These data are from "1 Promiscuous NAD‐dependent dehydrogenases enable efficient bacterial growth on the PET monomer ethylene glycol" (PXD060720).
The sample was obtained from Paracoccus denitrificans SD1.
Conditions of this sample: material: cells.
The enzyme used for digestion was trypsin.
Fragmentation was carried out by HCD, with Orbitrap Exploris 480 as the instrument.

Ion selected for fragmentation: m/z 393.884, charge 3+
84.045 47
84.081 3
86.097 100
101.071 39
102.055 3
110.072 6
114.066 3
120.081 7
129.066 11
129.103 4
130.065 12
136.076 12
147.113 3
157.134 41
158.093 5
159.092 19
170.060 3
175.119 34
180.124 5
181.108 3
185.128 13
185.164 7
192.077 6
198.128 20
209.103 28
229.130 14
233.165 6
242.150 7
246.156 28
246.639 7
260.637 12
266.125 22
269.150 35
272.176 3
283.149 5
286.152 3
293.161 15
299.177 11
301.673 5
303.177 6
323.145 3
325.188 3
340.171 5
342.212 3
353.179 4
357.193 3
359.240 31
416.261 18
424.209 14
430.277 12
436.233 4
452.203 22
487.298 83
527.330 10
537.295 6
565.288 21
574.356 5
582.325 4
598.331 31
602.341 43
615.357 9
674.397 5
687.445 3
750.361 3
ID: AHGWLQGAIAR
Confidence: confident, 99%
Intensity explained: 69%; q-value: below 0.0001; Protein match: hydroxymethylpyrimidine kinase (Pden_0042, A1AY15); Position in protein: 251-261; Order taken from the database: A1-H2
Matched peaks:
86.10  imm(L/I)
487.30  y5
84.05  imm(Q-NH3)
157.13  AI-CO internal
101.07  imm(Q)
175.12  y1
359.24  y3
598.33  y6-NH3
209.10  b2
246.16  y2
452.20  b4
266.13  b3
565.29  b5
159.09  imm(W)
424.21  a4
229.13  y2-NH3
185.13  AI internal
430.28  y4
129.07  GA internal
615.36  y6
242.15  LQ internal
110.07  imm(H)
537.30  a5
180.12  y3++
158.09  y1-NH3
283.15  b5++
181.11  a2
750.36  b7
342.21  y3-NH3
357.19  GWL internal